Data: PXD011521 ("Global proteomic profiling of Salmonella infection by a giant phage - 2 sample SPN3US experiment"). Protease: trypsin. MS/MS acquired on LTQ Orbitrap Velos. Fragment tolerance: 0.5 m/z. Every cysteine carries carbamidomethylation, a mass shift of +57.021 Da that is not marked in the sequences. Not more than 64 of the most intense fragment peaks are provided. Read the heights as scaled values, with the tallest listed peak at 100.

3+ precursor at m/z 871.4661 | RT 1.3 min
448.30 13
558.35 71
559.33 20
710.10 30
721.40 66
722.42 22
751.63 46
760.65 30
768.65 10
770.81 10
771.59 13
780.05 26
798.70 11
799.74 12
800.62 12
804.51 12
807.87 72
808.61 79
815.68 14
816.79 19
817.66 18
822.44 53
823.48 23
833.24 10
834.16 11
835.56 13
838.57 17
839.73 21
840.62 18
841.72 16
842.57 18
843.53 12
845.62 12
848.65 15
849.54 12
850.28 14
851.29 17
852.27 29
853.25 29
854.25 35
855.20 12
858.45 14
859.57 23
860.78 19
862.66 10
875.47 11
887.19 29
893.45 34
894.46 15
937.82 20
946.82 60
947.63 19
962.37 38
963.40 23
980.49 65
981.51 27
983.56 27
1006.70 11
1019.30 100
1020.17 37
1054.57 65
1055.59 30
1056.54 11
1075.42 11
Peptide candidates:
  LPVAQYPTIAPPAVTISATYPGADAK (confidence 90%)
Mods: none
Formula: C121H190N28O36
Calculated mass: 2611.3898 Da
Precursor error: -5.1 ppm
Explained intensity: 49%
Bonds covered: 9 of 25
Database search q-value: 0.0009
Precursor neutral mass: 2611.376 Da
Ions assigned:
ion	m/z
y6	558.35
y6 M+1	559.33
b14²⁺	710.10
y7	721.40
y7 M+1	722.42
b15-H2O²⁺	751.63
b15²⁺	760.65
y16²⁺	780.05
y17²⁺	815.68
y8	822.44
y8 M+1	823.48
y9-H2O	875.47
y9	893.45
y9 M+1	894.46
b19²⁺	946.82
y10	980.49
y10 M+1	981.51
b9	983.56
b20-H2O²⁺	1019.30
b10	1054.57
b10 M+1	1055.59